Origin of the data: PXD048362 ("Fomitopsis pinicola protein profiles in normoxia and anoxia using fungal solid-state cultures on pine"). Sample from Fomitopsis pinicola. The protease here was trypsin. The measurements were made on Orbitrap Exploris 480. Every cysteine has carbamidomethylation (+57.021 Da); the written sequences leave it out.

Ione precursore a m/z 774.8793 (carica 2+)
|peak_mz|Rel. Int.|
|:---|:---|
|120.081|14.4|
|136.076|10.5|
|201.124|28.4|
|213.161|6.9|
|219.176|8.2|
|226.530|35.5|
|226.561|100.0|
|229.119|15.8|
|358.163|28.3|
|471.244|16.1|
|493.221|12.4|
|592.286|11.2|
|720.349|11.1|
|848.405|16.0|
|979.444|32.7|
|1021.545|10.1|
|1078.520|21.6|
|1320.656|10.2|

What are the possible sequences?
DIELVMQQVGCTR - near certain

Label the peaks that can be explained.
{"201.12": "a2", "213.16": "internal LV", "229.12": "b2", "358.16": "b3", "471.24": "b4", "493.22": "y4", "592.29": "y5", "720.35": "y6", "848.41": "y7", "979.44": "y8", "1078.52": "y9", "1320.66": "y11"}

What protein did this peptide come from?
Nascent polypeptide-associated complex subunit alpha (DAEQUDRAFT_812638, A0A165P540, Daedalea quercina), residues 167 to 179; the same sequence is also encoded elsewhere (other genes: 1).